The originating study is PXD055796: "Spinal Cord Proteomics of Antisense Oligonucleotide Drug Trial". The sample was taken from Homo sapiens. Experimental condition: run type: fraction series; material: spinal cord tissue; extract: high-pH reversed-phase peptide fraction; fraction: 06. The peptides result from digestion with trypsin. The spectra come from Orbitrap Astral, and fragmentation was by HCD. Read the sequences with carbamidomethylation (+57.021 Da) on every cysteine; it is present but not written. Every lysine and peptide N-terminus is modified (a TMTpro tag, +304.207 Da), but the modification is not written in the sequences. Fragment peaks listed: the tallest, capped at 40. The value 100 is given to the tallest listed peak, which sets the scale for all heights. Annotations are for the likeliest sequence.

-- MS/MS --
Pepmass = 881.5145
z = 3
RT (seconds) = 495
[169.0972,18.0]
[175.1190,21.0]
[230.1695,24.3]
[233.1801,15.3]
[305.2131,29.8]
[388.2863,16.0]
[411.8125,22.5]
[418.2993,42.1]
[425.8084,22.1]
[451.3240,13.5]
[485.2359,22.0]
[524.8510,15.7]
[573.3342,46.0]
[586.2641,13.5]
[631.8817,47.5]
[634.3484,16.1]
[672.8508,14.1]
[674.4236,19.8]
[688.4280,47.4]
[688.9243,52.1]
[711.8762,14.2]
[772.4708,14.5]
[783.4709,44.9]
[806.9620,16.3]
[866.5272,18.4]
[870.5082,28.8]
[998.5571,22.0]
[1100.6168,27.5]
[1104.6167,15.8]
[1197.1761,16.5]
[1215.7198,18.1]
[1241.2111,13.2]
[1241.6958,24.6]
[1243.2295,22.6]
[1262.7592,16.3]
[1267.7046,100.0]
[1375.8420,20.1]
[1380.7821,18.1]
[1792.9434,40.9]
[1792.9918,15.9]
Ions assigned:
y1 +R	175.1190
y5	573.3342
y7 +PI	783.4709
y8 +S	870.5082
y9 +Q	998.5571
y12 +PAT	1267.7046
y12++	634.3484
y13 +L	1380.7821
y17	1792.9434
b1 +L	418.2993
b2++ +K	425.8084
b6	1262.7592
b6++	631.8817
b7 +L	1375.8420
b7++	688.4280
b9++ +PA	772.4708
y18-NH3++	1104.6167
internal PA	169.0972
internal PATQS	485.2359
cleaved tag	305.2131
b7++ isotope	688.9243
Peptide candidates: {"LKPEGELPATQSPIPSTIR": "near certain"}
Modifications: only the fixed ones
Formula: C106[13C]14H202N26[15N]4O35
Mass error: -3.1 ppm
Protein match: Isoform 2 of Hepatic and glial cell adhesion molecule (HEPACAM, Q14CZ8-2)
Protein positions: 289-307
Organism: Homo sapiens
Neutral mass: 2641.522 Da